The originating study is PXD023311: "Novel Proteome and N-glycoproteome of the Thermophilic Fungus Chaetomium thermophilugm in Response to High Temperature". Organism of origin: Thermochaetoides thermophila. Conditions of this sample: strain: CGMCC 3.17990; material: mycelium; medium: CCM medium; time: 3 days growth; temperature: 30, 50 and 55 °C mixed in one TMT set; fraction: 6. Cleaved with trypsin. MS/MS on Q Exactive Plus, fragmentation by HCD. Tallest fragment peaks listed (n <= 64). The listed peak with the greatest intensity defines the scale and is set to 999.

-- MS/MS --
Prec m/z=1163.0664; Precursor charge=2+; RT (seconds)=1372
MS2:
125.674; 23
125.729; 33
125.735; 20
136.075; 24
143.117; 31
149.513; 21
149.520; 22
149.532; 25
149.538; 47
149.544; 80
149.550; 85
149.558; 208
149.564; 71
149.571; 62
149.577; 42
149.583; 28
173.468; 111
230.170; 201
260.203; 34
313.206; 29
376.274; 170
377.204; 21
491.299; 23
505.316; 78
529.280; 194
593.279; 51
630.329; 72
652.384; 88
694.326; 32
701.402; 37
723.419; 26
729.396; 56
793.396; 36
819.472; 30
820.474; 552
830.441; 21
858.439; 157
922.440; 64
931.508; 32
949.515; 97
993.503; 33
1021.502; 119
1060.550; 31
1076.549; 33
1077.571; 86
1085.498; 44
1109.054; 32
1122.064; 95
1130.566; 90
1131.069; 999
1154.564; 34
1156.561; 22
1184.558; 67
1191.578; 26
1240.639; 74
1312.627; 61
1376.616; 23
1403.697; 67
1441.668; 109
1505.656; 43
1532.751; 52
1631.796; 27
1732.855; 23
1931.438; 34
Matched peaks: y1 +K[+229.1629] at 376.274, y2 +E at 505.316, y3 +F at 652.384, y4 +A at 723.419, y5 +P at 820.474, y6 +E at 949.515, y7 +Q at 1077.571, y8 +Y at 1240.639, y9 +Y at 1403.697, y10 +E at 1532.751, y11 +V at 1631.796, y12 +T at 1732.855, b1 +[+229.1629]-M[+15.9949] at 377.204, b3 +TD at 593.279, b4 +T at 694.326, b5 +V at 793.396, b6 +E at 922.440, b7 +Y at 1085.498, b9 +YQ at 1376.616, b10 +E at 1505.656, y6-18 at 931.508, y7-17 at 1060.550, b3-64 at 529.280, b4-64 at 630.329, b5-64 at 729.396, b6-64 at 858.439, b7-64 at 1021.502, b8-64 at 1184.558, b9-64 at 1312.627, b10-64 at 1441.668, precursor-64^2+ at 1131.069, precursor-17^2+ at 1154.564, immonium Y at 136.075, tag ion at 230.170
Suggested sequence: [+229.1629]-M[+15.9949]TDTVEYYQEPAFEK[+229.1629]
Estimated confidence: firm, 99%
Mods: a TMT 6/10/11-plex tag on the N-terminus, oxidation on M1 and a TMT 6/10/11-plex tag on K15; Molecular formula: C99[13C]8H159N19[15N]2O34S; Error: -4.5 ppm; Share of listed intensity explained: 72%; From protein: Mitochondrial import inner membrane translocase subunit TIM50 (CTHT_0074700, G0SI68); Taxon: Chaetomium thermophilum; Stretches of unproven order: T2-D3